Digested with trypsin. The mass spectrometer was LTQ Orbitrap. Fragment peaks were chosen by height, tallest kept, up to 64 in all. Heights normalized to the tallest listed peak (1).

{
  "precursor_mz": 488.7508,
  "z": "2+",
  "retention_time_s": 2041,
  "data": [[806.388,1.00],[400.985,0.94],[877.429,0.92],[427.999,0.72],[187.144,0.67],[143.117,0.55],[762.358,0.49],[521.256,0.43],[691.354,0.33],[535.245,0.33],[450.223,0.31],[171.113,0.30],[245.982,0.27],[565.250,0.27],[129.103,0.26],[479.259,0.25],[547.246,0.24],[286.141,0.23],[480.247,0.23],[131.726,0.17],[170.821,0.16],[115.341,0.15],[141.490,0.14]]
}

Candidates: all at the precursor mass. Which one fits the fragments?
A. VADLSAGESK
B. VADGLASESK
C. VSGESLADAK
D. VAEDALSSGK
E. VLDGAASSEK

B, sequence VADGLASESK.

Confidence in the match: 0.99
Identified fragments:
- 450.223: y4
- 521.256: y5
- 691.354: y7
- 806.388: y8
- 877.429: y9
- 171.113: b2
- 286.141: b3
- 129.103: y1-H2O
- 143.117: a2
- 480.247: parent-NH3^2